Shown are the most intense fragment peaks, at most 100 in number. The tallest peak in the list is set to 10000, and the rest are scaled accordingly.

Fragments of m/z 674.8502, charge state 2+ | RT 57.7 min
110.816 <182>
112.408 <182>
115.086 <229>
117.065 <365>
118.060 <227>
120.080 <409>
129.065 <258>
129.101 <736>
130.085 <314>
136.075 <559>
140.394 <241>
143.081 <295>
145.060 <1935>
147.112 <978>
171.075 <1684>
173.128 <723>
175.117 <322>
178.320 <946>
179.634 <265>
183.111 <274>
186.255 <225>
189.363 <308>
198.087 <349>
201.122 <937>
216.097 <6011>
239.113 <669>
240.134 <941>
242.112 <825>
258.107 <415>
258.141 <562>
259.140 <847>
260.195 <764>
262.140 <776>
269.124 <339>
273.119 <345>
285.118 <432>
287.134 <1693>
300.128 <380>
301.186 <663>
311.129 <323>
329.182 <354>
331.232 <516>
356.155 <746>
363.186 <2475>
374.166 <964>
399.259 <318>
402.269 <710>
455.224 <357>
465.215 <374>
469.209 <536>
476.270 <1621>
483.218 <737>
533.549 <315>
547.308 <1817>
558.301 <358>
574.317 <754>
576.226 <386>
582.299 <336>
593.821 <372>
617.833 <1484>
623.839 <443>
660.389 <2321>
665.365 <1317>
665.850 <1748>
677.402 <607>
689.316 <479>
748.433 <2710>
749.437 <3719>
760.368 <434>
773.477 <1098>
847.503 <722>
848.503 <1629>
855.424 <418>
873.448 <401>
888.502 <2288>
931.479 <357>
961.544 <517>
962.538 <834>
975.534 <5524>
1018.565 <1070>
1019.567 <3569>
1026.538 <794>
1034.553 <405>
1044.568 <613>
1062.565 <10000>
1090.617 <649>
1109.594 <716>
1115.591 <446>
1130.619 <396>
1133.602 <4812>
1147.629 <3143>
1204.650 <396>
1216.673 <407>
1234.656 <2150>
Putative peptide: SGAASSDILALTDK (very strong)
Modified residues: none | Matched intensity: 53% | Bonds covered: 12 of 13 | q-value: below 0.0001 | Neutral mass: 1347.686 Da | Termini: one end was not made by the enzyme | Residues the ladder does not order: S1-G2
Peak labels: [(147.112, "y1+"), (262.140, "y2+"), (363.186, "y3+"), (476.270, "y4+"), (547.308, "y5+"), (660.389, "y6+"), (773.477, "y7+"), (888.502, "y8+"), (975.534, "y9+"), (1062.565, "y10+"), (1133.602, "y11+"), (1204.650, "y12+"), (145.060, "b2+"), (216.097, "b3+"), (287.134, "b4+"), (374.166, "b5+"), (576.226, "b7+"), (689.316, "b8+"), (129.101, "y1-H2O+"), (130.085, "y1-NH3+"), (1044.568, "y10-H2O+"), (1115.591, "y11-H2O+"), (558.301, "y11-H2O++"), (593.821, "y12-H2O++"), (198.087, "b3-H2O+"), (269.124, "b4-H2O+"), (356.155, "b5-H2O+"), (855.424, "b10-H2O+"), (117.065, "a2+"), (259.140, "a4+"), (665.850, "precursor-H2O++"), (115.086, "int. AA-CO"), (129.065, "int. GA"), (143.081, "int. AA"), (399.259, "int. LALT")]

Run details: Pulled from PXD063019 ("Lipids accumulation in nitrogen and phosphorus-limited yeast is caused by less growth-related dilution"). Organisms in this study: Yarrowia lipolytica and Rhodotorula toruloides. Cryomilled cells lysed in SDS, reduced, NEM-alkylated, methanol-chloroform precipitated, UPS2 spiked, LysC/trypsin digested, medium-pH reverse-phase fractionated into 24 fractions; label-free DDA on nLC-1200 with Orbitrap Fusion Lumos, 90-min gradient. Conditions of this sample: strain: IFO0880; material: cells; method: label-free data-dependent acquisition, Orbitrap Fusion Lumos. enzyme=trypsin. The technique used to fragment the peptides was HCD.